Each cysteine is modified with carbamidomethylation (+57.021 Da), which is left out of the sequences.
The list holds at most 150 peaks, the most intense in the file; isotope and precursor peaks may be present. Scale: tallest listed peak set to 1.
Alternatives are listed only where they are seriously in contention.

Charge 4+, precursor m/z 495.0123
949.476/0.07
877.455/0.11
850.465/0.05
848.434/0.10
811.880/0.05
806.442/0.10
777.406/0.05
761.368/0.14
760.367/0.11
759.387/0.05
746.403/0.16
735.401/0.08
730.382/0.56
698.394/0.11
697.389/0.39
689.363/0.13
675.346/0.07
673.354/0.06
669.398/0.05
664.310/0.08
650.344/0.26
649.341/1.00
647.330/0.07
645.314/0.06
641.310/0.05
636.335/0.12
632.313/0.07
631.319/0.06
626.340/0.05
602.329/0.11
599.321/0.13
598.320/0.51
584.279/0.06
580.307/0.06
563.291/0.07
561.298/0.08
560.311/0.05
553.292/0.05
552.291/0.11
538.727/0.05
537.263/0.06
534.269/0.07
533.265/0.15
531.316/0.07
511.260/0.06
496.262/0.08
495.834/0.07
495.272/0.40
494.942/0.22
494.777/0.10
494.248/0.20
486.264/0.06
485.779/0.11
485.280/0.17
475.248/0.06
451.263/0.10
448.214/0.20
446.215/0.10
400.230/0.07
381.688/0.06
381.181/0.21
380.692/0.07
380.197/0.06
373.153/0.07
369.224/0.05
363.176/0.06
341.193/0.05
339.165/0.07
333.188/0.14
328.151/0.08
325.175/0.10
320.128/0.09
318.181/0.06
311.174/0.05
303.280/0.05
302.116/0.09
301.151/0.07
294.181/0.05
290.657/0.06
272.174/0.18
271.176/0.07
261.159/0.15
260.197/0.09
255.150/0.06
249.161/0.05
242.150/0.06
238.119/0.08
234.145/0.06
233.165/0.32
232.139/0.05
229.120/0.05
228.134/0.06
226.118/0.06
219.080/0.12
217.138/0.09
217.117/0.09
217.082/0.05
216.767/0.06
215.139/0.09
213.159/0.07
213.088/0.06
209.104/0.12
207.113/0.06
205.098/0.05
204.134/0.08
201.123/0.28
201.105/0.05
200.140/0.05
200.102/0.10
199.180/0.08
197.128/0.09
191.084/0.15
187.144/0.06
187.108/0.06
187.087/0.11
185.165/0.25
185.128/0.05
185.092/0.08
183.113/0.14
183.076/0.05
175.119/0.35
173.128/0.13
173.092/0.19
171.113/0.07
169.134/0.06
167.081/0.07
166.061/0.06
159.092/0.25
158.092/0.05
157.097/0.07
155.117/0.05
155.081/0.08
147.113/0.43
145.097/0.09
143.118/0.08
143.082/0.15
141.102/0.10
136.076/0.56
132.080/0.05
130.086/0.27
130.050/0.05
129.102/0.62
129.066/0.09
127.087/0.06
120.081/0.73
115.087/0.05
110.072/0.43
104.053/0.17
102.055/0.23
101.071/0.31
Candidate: KAAPTEVLSMTAQPGPGHGK
Confidence: high, 99%
Mods: none
Elemental formula: C85H141N25O27S
Calculated mass: 1976.0149 Da
Error: +2.6 ppm
Cleavages seen: 14 of 19
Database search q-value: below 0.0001
Source protein: Phosphatidylinositol 4-phosphate 5-kinase type-1 gamma (PIP5K1C, O60331)
Protein positions: 37-56
Organism: Homo sapiens
Measured neutral mass: 1976.020 Da
Order taken from the database: K1-A2, T5-E6, S9-M10, G15-G17
Assignments:
mz,ion
101.071,imm(Q)
102.055,imm(E)
104.053,imm(M)
110.072,imm(H)
127.087,b3-H2O++
129.102,y1-H2O
130.086,y1-NH3
147.113,y1
183.113,b2-NH3
187.108,y2-NH3
200.140,b2
204.134,y2
217.117,y7+++
271.176,b3
290.657,b6-H2O++
301.151,internal TAQ
302.116,internal SMT-H2O
320.128,internal SMT
325.175,y7++
328.151,internal PTE
341.193,y3
380.692,y8-NH3++
446.215,internal PGPGH
451.263,b5-H2O
475.248,y10++
537.263,y16+++
552.291,y6
553.292,y6 iso1
580.307,b6-H2O
584.279,y12++
598.320,b6
599.321,b6 iso1
632.313,y7-NH3
649.341,y7
650.344,y7 iso1
697.389,b7
698.394,b7 iso1
760.367,y8-NH3
777.406,y8
848.434,y9
949.476,y10

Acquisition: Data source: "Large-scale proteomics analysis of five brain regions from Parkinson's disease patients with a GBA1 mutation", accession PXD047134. Source organism: Homo sapiens. Sample conditions: material: brain tissue; clinical group: idiopathic Parkinson's disease. The proteins had been digested by trypsin. Fragmentation: HCD; instrument: Q Exactive HF.